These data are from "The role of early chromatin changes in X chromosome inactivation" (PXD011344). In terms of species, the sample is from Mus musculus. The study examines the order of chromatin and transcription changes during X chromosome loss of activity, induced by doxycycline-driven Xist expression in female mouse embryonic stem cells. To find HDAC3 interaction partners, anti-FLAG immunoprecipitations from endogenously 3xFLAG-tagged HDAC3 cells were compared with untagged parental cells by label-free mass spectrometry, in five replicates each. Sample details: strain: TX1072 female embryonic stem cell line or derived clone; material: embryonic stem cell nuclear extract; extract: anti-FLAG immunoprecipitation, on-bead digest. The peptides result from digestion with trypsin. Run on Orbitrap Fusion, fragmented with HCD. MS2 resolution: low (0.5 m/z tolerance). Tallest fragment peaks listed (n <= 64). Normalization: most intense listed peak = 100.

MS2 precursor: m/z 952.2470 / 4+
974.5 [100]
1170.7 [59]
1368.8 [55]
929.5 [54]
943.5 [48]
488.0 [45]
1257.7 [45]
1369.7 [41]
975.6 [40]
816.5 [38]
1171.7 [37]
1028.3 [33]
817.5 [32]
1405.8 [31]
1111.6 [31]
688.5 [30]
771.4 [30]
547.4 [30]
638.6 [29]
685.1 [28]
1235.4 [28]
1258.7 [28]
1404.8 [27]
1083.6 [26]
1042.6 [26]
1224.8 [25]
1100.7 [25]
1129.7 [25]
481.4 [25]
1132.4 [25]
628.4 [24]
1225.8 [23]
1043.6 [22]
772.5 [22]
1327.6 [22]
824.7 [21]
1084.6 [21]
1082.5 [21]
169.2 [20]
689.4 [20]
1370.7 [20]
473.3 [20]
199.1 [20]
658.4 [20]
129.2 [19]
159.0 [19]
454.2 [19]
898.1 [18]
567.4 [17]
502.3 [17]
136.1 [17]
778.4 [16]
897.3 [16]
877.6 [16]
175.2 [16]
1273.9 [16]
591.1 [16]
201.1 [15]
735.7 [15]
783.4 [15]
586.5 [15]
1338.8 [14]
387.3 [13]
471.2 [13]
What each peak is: 175.2 y1+ +R | 778.4 y7+ | 974.5 y9+ +PV | 488.0 y9++ | 1170.7 y11+ +PV | 1368.8 y13+ +PT | 685.1 y13++ | 735.7 y14++ +T | 473.3 b5+ | 658.4 b7+ +GQ | 771.4 b8+ +I | 1111.6 b12+ | 1224.8 b13+ +L | 1338.8 y26-H2O++ | 1083.6 b22++ or a12+ | 975.6 y9+ isotope | 1171.7 y11+ isotope | 1225.8 b13+ isotope | 1369.7 y13+ isotope
Rank 1: AMQAAGQIPATALLPTM[+15.9949]TPDGLAVTPTPVPVVGSQMTR as its M+1 isotope
Chance of being right: 0.85
Other candidates: anything else, 0.15
Modified residues: oxidation on M17; Share of listed intensity explained: 37%; From protein: Splicing factor U2AF 65 kDa subunit (U2af2, P26369); Location: 109-146